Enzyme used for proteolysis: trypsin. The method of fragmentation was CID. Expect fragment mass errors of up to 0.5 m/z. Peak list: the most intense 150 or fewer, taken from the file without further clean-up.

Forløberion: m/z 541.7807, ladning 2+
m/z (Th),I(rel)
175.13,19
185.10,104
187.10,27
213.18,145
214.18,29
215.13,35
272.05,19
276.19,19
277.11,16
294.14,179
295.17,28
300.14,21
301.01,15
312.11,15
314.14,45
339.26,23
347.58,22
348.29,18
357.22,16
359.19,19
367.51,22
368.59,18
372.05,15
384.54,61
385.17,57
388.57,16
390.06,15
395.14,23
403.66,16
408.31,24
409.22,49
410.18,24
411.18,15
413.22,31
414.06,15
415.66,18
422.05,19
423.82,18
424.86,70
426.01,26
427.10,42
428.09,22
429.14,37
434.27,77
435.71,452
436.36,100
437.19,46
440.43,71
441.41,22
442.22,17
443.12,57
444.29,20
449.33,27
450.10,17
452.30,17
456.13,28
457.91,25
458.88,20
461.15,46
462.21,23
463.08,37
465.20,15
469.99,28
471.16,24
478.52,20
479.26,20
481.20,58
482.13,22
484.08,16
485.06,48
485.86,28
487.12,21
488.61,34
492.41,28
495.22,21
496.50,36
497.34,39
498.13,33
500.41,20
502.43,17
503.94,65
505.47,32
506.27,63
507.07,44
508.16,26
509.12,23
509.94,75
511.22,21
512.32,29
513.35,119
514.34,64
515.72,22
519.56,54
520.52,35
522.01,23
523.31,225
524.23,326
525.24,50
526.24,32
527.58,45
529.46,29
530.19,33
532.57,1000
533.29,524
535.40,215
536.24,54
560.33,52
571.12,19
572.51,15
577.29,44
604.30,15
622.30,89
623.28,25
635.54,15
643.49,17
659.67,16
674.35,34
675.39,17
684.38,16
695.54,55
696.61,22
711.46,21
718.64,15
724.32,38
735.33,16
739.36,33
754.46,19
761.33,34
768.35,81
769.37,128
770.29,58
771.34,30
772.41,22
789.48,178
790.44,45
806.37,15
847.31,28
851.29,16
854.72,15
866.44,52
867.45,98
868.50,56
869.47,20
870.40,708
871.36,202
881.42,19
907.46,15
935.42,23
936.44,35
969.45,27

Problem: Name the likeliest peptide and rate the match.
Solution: LVTM[Oxidation]VNDFK
Estimated probability: 0.99

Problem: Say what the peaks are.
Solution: 532.57 is precursor-H2O++, 870.40 is y7, 435.71 is y7++, 523.31 is y4, 871.36 is y7 isotope, 294.14 is y2, 789.48 is b7, 213.18 is b2, 769.37 is y6, 185.10 is a2, 622.30 is y5, 506.27 is y4-NH3, 770.29 is y6 isotope, 560.33 is b5, 409.22 is y3, 790.44 is b7 isotope, 314.14 is b3, 936.44 is b8, 674.35 is b6, 969.45 is y8, 623.28 is y5 isotope, 675.39 is b6 isotope

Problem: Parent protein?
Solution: Altronate dehydratase (uxaA, P42604), residues 321 to 329.

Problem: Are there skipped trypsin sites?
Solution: No site was missed.

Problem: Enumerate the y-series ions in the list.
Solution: y2, y3, y4, y5, y6, y7 and y8.